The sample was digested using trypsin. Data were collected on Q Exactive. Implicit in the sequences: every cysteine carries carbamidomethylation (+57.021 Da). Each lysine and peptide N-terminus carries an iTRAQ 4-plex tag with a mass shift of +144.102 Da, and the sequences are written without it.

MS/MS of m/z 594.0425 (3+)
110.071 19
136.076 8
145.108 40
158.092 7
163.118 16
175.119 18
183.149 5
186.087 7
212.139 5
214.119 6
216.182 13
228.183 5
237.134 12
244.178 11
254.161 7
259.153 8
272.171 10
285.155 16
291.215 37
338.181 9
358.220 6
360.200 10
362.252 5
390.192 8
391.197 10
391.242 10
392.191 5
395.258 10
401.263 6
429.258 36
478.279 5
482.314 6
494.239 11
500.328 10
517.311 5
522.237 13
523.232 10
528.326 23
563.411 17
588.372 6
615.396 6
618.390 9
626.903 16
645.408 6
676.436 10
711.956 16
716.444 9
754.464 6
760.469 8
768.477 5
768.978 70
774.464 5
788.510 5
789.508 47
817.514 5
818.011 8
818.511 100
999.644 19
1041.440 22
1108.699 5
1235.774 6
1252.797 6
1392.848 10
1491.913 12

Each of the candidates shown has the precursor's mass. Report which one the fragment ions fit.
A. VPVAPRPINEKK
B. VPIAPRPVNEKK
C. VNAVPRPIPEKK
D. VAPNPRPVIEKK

C
The matched b and y ions number 4 for A, 4 for B, 16 for C and 4 for D.

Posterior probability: 99%
Fragment assignments: {"768.978": "y11 2+", "789.508": "y4", "145.108": "whole tag", "291.215": "y1", "429.258": "b3", "528.326": "b4", "999.644": "y6", "563.411": "y2", "626.903": "y8 2+", "711.956": "y10 2+", "285.155": "int(NAV)", "216.182": "a1", "244.178": "b1", "500.328": "y6 2+", "395.258": "y4 2+", "676.436": "y9 2+", "391.242": "b6 2+", "618.390": "y8-NH3 2+", "760.469": "y11-NH3 2+", "186.087": "int(NA)", "158.092": "int(NA-CO)", "254.161": "int(PR)", "1235.774": "y8-NH3", "588.372": "precursor-NH3 3+", "1252.797": "y8", "358.220": "b2", "401.263": "a3"}